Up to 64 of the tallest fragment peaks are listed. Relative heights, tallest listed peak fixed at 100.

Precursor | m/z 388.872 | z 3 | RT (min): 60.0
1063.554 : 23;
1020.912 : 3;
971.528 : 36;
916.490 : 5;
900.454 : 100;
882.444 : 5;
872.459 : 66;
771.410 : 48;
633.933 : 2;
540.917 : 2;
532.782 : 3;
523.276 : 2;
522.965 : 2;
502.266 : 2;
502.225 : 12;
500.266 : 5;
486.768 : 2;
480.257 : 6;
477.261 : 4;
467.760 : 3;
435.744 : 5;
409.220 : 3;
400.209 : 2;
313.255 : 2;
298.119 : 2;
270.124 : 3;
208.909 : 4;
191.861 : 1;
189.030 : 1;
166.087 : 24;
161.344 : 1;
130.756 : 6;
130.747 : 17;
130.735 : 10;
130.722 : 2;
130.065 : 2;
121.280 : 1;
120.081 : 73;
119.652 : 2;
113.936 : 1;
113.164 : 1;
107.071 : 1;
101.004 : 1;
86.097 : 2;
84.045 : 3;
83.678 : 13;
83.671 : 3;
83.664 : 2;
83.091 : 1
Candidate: TERDLREVF - 0.99
Backbone bonds with an ion: 6 of 8 | Measured neutral mass: 1163.594 Da | Order taken from the database: R3-D4, L5-R6
Matched peaks: 84.05 Imm-E-18, 86.10 Imm-L/I, 120.08 Imm-F, 166.09 y_1, 467.76 y_7^2+, 500.27 b_8^2+, 502.23 b_4, 523.28 y_8-18^2+, 771.41 b_6, 872.46 a_7, 882.44 b_7-18, 900.45 b_7, 1063.55 y_8

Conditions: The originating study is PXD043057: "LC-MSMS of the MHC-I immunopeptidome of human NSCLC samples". The sample comes from Homo sapiens. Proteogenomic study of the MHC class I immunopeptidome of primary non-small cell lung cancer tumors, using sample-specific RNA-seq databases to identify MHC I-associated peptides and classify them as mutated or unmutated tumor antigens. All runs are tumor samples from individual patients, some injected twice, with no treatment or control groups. Sample details: material: lung tumor tissue; clinical group: non-small cell lung carcinoma; extract: MHC class I immunoprecipitation (W6/32), eluted peptides. Peptides analyzed as is, no protease digest. The data come from orbitrap.